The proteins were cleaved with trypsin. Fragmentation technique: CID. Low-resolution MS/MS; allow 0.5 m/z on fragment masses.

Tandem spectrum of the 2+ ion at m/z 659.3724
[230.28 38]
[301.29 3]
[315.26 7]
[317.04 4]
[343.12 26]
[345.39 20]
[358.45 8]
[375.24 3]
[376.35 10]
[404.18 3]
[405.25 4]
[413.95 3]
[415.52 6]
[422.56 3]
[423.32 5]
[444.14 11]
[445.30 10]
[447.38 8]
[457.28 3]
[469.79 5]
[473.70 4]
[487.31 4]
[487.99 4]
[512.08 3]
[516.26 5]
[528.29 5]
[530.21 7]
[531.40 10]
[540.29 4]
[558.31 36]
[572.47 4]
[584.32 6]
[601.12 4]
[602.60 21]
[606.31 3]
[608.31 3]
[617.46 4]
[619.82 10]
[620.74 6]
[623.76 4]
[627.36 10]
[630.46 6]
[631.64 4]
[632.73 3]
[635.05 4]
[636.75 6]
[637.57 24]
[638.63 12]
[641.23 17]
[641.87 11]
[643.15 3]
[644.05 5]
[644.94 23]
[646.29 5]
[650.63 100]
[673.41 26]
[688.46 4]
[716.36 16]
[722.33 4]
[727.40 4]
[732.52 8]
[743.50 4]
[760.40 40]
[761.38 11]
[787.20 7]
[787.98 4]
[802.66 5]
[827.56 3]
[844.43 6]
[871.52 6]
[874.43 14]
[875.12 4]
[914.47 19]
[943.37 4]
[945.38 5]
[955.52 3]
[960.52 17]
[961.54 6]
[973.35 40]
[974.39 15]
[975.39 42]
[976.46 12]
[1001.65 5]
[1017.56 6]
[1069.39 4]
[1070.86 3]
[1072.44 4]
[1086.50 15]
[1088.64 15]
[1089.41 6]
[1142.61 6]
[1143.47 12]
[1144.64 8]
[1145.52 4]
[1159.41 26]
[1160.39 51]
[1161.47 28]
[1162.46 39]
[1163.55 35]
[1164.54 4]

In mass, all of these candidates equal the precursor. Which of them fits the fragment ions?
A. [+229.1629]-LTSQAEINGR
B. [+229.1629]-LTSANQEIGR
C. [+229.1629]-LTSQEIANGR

Best fit: B
Matched b and y ion counts: 9 for A, 16 for B and 11 for C.

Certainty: 99%
Marked peaks: 315.26 (a(1)) | 343.12 (b(1)) | 345.39 (y(3)) | 444.14 (b(2)) | 457.28 (y(4)-NH3) | 531.40 (b(3)) | 650.63 (precursor-H2O^2) | 716.36 (y(6) or b(5)) | 844.43 (b(6)) | 874.43 (y(8)) | 955.52 (b(7)-H2O) | 973.35 (b(7)) | 974.39 (b(7) isotope) | 975.39 (y(9)) | 976.46 (y(9) isotope) | 1086.50 (b(8)) | 1143.47 (b(9)) | 1144.64 (b(9) isotope)